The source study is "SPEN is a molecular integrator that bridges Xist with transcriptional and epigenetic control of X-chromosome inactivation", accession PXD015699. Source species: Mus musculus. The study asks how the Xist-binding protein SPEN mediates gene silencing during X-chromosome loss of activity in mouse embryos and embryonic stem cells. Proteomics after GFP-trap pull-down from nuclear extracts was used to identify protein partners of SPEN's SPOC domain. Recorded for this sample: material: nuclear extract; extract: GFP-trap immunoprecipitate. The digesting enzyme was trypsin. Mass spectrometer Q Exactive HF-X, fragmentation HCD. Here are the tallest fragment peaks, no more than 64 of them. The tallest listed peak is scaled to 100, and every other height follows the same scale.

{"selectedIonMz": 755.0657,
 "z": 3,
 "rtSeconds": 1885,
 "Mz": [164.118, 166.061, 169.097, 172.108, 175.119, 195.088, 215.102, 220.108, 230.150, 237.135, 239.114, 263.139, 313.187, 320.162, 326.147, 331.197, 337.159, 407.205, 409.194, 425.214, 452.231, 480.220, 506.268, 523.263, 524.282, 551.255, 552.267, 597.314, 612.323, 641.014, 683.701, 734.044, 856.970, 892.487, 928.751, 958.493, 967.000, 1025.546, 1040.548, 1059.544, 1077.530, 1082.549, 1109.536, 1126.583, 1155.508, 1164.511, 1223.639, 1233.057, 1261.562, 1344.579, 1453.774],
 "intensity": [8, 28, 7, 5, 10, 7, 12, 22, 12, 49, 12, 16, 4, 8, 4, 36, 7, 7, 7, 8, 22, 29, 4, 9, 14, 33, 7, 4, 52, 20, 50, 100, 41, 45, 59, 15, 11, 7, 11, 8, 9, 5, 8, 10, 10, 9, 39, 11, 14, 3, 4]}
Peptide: VDAGHAFLTKPPAREPASSPSK
ID confidence: highly likely
Modifications: none; Formula: C100H159N29O31; Precursor mass error: -0.2 ppm; Share of listed intensity explained: 44%; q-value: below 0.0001; Neutral mass: 2262.175 Da; Order taken from the database: A3-H5, F7-K10, P12-A13, R14-S19, P20-K22
Assigned peaks:
* 215.102 = b2
* 313.187 = y3-18
* 331.197 = y3
* 337.159 = int. AGHA
* 480.220 = b5
* 506.268 = y10-18^2+
* 523.263 = a6
* 551.255 = b6
* 612.323 = y12^2+
* 683.701 = y20^3+
* 856.970 = y16^2+
* 892.487 = y17^2+
* 958.493 = y9
* 967.000 = b19^2+
* 1040.548 = b10
* 1082.549 = y21^2+
* 1126.583 = y11
* 1223.639 = y12